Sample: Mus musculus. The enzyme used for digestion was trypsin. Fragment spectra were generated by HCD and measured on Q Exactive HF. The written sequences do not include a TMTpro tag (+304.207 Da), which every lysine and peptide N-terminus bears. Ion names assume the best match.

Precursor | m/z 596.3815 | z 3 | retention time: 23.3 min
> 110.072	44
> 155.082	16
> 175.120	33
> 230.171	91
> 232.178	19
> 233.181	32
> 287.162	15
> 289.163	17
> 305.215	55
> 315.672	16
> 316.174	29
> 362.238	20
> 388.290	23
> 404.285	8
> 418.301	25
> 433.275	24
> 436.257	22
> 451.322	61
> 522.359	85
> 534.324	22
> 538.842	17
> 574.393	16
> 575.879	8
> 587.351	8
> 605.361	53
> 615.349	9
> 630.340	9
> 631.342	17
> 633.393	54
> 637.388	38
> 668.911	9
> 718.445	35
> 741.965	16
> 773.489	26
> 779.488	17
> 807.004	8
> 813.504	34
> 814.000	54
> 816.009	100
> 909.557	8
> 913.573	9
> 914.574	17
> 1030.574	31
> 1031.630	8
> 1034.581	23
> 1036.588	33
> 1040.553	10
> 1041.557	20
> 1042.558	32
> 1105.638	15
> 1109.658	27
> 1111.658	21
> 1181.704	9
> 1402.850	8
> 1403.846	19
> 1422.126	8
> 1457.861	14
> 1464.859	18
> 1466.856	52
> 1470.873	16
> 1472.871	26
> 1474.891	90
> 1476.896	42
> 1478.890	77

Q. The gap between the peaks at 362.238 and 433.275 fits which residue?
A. With a residue mass of 71.037, alanine (A) matches the gap of 71.037.

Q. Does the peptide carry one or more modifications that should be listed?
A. No modification to report.

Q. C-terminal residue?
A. Lysine [K].

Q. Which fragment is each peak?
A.
305.215 cleaved tag
362.238 b(1)
433.275 b(2)
451.322 y(1)
522.359 y(2)
534.324 b(3)
575.879 b(6)^2+
587.351 b(4)-18
605.361 b(4)
633.393 b(7)^2+
637.388 y(3)
668.911 b(8)^2+
718.445 b(5)

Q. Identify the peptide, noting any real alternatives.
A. GATAIKDAK
Match probability: 99%

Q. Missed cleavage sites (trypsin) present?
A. Missed after K6; count 1.